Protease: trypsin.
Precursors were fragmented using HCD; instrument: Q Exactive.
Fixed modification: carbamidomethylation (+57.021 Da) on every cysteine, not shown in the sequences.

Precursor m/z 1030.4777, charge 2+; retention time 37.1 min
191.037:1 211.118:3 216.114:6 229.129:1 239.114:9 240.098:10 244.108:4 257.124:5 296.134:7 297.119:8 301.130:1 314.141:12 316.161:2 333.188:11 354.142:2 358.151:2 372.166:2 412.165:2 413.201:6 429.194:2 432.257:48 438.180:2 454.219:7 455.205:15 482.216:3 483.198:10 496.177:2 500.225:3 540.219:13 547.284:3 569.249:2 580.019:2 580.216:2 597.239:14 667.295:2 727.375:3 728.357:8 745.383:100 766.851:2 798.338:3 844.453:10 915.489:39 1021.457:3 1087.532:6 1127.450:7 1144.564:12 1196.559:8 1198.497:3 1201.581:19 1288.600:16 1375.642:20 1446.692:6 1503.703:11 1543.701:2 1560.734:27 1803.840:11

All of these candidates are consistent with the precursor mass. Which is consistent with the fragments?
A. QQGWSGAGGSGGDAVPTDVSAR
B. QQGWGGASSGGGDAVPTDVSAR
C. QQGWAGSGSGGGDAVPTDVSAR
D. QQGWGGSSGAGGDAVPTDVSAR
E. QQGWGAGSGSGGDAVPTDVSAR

B, i.e. QQGWGGASSGGGDAVPTDVSAR. Count of matched b and y ions: 14 for A, 18 for B, 15 for C, 15 for D and 16 for E.

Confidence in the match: 99%
Identified fragments:
216.114,internal GW-CO
229.129,a2+
239.114,b2-H2O+
240.098,b2-NH3+
244.108,internal GW
257.124,b2+
296.134,b3-H2O+
297.119,b3-NH3+
301.130,internal GWG
314.141,b3+
316.161,y3-NH3+
333.188,y3+
358.151,internal GWGG
372.166,internal QGW
413.201,internal VPTD
432.257,y4+
482.216,b4-H2O+
483.198,b4-NH3+
500.225,b4+
540.219,b5-NH3+
547.284,y5+
597.239,b6-NH3+
667.295,b7-H2O+
727.375,y7-H2O+
728.357,y7-NH3+
745.383,y7+
844.453,y8+
915.489,y9+
1087.532,y11+
1127.450,b13-H2O+
1144.564,y12+
1198.497,b14-H2O+
1201.581,y13+
1288.600,y14+
1375.642,y15+
1446.692,y16+
1503.703,y17+
1543.701,y18-NH3+
1560.734,y18+
1803.840,y20+